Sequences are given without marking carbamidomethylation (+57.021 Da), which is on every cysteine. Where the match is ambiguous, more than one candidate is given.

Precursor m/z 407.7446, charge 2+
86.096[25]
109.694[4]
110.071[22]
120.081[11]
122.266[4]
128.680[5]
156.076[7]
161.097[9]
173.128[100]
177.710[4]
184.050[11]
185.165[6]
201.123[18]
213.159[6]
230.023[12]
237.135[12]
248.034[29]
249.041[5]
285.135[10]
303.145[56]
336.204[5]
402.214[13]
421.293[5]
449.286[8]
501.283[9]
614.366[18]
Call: SLLVVHF, probability 98%
PTMs: none; Molecular formula: C40H63N9O9; Theoretical neutral mass: 813.4749 Da; Source protein: Glutaredoxin-3 (GLRX3, O76003); Protein's organism: Homo sapiens; Termini: one end was not made by the enzyme
Annotated peaks:
- 86.096: Imm-L/I
- 110.071: Imm-H
- 120.081: Imm-F
- 173.128: a2
- 185.165: int(LV-CO)
- 201.123: b2
- 213.159: int(LV)
- 237.135: int(VH)
- 285.135: y2-H2O
- 303.145: y2
- 336.204: int(VVH)
- 402.214: y3
- 449.286: int(LVVH)
- 501.283: y4
- 614.366: y5

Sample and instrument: Sample origin: Homo sapiens. Recorded for this sample: strain: HEK293T; material: cells; genotype: overexpression of FLAG-tagged LARS; extract: anti-FLAG affinity purification, in-gel digest of LARS band. Protein digestion was performed with trypsin. Run on Orbitrap Eclipse.